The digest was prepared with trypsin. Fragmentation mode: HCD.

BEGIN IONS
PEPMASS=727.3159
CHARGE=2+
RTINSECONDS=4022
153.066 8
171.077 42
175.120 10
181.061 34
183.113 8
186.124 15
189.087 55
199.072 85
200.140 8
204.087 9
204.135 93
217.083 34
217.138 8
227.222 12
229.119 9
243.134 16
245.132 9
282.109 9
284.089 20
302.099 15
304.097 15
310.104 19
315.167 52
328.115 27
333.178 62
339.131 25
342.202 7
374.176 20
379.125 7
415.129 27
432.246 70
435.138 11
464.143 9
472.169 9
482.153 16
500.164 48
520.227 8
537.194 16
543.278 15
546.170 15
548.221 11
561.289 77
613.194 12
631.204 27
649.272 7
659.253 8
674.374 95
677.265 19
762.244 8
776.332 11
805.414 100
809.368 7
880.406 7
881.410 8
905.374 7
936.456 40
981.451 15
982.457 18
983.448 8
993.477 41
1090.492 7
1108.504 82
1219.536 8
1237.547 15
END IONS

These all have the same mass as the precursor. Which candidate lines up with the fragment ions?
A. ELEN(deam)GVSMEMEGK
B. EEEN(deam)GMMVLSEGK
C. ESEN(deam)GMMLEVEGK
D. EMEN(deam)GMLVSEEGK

C, ESEN(deam)GMMLEVEGK.

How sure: secure
Assigned peaks:
m/z 805.41: y7
m/z 674.37: y6
m/z 204.14: y2
m/z 199.07: b2-H2O
m/z 1108.50: y10
m/z 561.29: y5
m/z 432.25: y4
m/z 333.18: y3
m/z 189.09: a2
m/z 315.17: y3-H2O
m/z 500.16: b5-H2O
m/z 993.48: y9
m/z 936.46: y8
m/z 217.08: b2
m/z 328.12: b3-H2O
m/z 631.20: b6-H2O
m/z 374.18: int(MLE)
m/z 284.09: int(EN(deam)G-H2O)
m/z 243.13: int(LE)
m/z 302.10: int(EN(deam)G)
m/z 543.28: y5-H2O
m/z 304.10: int(N(deam)GM)
m/z 1237.55: y11
m/z 186.12: y2-H2O
m/z 435.14: int(N(deam)GMM)
m/z 245.13: int(ML)
m/z 229.12: int(EV)
m/z 1219.54: y11-H2O
m/z 762.24: b7-H2O
m/z 217.14: int(ML-CO)
m/z 1090.49: y10-H2O
m/z 342.20: int(LEV)